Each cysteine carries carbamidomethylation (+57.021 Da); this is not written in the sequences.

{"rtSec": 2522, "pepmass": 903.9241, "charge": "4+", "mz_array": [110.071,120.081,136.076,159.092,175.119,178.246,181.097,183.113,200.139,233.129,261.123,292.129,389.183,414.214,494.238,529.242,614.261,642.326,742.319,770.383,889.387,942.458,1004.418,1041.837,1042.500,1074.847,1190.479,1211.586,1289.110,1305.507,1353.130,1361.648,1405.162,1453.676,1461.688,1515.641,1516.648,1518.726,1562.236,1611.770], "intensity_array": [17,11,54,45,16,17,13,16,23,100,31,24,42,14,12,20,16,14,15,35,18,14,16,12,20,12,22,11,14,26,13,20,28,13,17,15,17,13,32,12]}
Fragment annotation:
y1 175.119
y4 614.261
y5 742.319
y6 889.387
y7 1004.418
y9 1190.479
y10 1305.507
y12 1515.641
b3 414.214
b4 529.242
b5 642.326
b6 770.383
b10 1211.586
b16(2+) 942.458
HDIQ internal 494.238
immonium H 110.071
immonium F 120.081
immonium Y 136.076
y12+i 1516.648
Plausible peptides:
1. YIHDIQPACLIGNNHHITPIDGEDFQM[+31.9898]FER, probability 35%
Precursor neutral mass: 3611.667 Da

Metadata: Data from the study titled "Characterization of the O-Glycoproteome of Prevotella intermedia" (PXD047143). The sample originates from Prevotella intermedia ATCC 25611 = DSM 20706. The sample: strain: ATCC 25611. Peptides were produced with trypsin as the protease. Data acquired on Orbitrap Fusion Lumos.